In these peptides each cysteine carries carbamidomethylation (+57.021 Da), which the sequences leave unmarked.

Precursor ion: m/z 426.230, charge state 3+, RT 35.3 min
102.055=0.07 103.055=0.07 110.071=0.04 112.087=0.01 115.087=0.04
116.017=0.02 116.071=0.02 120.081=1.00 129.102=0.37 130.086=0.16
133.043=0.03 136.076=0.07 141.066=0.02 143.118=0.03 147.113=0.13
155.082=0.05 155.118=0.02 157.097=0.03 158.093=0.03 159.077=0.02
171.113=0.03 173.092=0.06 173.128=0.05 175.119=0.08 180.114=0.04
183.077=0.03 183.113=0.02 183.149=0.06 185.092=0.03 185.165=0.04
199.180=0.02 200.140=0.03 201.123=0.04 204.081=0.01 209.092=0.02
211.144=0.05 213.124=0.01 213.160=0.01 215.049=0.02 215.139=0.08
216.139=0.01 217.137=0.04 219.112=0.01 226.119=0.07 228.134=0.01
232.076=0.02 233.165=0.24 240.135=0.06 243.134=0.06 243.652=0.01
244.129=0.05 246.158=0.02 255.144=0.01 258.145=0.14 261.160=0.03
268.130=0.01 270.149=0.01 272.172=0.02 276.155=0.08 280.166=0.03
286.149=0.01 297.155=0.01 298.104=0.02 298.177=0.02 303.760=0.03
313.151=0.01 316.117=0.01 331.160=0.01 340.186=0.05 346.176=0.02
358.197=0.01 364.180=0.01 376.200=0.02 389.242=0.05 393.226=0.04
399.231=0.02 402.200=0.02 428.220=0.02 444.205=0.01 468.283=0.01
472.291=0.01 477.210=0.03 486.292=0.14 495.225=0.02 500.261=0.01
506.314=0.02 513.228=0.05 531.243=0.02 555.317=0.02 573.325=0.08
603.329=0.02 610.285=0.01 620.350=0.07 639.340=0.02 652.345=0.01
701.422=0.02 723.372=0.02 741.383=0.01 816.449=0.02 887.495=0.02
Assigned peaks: imm(E) = 102.055, imm(F) = 120.081, y1-18 = 129.102, y1-17 = 130.086, y1 = 147.113, int(SP-28) = 157.097, int(PL-28) = 183.149, int(SP) = 185.092, int(PL) = 211.144, int(IE-28) = 215.139, a2 = 233.165, int(IE) = 243.134, y4^2 = 243.652, int(DK) = 244.129, y2-18 = 258.145, b2 = 261.160, y2 = 276.155, int(SPL-18) = 280.166, int(EAD-18) = 298.104, int(SPL) = 298.177, int(DKS-18) = 313.151, int(EAD) = 316.117, int(DKS) = 331.160, int(PLE) = 340.186, y3 = 389.242, int(ADKS) = 402.200, y4-18 = 468.283, y4 = 486.292, y9-17^2 = 500.261, y5-18 = 555.317, y5 = 573.325, y6 = 701.422, y7 = 816.449, y8 = 887.495
Proposed peptides: {"FIEADKSPLEK": "secure, 99%"}
Explained intensity: 64%; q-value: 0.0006; Protein: Eukaryotic translation initiation factor 3 subunit A (eIF3a, Q9VN25); Organism: Drosophila melanogaster

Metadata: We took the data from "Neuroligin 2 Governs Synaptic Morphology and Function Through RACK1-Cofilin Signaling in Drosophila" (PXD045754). The analysed material came from Drosophila melanogaster. Pull-down of protein complexes from Drosophila adult head lysates with GFP-Trap agarose or GST antibody plus Protein A/G agarose; trypsin digestion; LC-MS/MS on Q Exactive; searched against UniProt Drosophila proteins. Sample conditions: extract: affinity pull-down. The protease used was trypsin. Spectra were recorded on Q Exactive using HCD fragmentation.